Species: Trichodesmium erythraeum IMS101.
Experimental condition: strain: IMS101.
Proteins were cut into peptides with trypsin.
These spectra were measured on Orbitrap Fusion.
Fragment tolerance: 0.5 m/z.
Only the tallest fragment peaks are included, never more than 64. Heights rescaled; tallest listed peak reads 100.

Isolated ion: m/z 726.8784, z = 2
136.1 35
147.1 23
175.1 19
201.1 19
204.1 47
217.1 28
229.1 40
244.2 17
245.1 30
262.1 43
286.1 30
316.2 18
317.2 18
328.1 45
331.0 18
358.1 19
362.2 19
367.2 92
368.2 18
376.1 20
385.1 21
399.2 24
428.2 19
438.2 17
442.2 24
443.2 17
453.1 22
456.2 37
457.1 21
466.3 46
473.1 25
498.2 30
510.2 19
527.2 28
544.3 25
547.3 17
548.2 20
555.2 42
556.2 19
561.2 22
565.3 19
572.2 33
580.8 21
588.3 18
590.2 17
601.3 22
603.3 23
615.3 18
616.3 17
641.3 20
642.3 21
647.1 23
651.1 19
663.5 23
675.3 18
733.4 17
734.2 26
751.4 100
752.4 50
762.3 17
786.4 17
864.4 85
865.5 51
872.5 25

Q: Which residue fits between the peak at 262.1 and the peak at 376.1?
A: The residue matching the gap of 114.0 is asparagine (N), residue mass 114.0.

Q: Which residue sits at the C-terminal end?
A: That is lysine (K).

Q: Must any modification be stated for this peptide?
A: No modification to report.

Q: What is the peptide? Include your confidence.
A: FNNNVIGEVVYGK
Certainty: confident, 99%
Other candidates: none found

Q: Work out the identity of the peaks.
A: 136.1: Y immonium | 147.1: y1 | 204.1: y2 | 244.2: b2-H2O | 245.1: b2-NH3 | 262.1: b2 | 358.1: b3-H2O | 367.2: y3 | 368.2: y3 iso1 | 376.1: b3 | 466.3: y4 | 473.1: b4-NH3 | 547.3: y5-H2O | 561.2: a5 | 565.3: y5 | 572.2: b5-NH3 | 733.4: y7-H2O | 751.4: y7 | 752.4: y7 iso1 | 864.4: y8 | 865.5: y8 iso1

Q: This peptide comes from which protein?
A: Oxidoreductase-like (Tery_0913, Q117L2), residues 228 to 240.

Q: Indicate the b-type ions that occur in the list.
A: b2 and b3.